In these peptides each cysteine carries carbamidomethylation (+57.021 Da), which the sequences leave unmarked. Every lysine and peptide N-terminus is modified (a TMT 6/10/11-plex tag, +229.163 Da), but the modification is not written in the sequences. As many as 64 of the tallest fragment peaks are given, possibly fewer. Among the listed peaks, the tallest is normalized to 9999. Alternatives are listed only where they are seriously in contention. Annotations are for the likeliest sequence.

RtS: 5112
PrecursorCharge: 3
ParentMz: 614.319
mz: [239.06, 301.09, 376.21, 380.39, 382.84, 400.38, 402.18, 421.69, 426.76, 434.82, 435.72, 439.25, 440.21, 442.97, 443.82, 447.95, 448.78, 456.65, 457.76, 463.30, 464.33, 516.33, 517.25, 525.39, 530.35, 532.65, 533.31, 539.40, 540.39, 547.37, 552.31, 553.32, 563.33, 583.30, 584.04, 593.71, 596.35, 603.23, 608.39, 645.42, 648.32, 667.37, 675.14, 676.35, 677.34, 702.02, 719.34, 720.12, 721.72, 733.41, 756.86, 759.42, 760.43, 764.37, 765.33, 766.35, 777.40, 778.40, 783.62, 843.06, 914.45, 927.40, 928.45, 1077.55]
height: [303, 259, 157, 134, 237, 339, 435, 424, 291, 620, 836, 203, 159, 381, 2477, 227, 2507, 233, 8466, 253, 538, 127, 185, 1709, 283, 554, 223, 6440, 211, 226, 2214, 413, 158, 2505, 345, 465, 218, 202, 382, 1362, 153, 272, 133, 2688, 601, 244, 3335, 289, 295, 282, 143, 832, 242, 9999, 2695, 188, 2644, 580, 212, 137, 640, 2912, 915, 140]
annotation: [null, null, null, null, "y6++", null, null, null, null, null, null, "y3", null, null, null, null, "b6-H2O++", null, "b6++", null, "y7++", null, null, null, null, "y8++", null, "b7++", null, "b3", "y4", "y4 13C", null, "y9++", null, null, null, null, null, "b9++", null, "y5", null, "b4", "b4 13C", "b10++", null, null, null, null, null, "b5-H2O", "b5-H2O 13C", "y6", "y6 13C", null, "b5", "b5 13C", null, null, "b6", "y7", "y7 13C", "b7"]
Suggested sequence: VFAETHYPDIYTR 99%
PTMs: only the fixed ones
Share of listed intensity explained: 75%
Backbone bonds with an ion: 8 of 12
Neutral mass: 1839.935 Da
Residues whose order the peaks leave open: V1-A3, Y11-R13

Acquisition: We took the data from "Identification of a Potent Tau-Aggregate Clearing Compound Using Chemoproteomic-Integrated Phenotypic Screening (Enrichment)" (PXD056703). The specimen is from Homo sapiens. Sample details: strain: SH-SY5Y; material: cell lysate; extract: streptavidin enrichment of probe-labelled proteins. The protease here was trypsin. Recorded with CID fragmentation (instrument: Orbitrap Fusion Lumos). Low-resolution MS/MS; allow 0.5 m/z on fragment masses.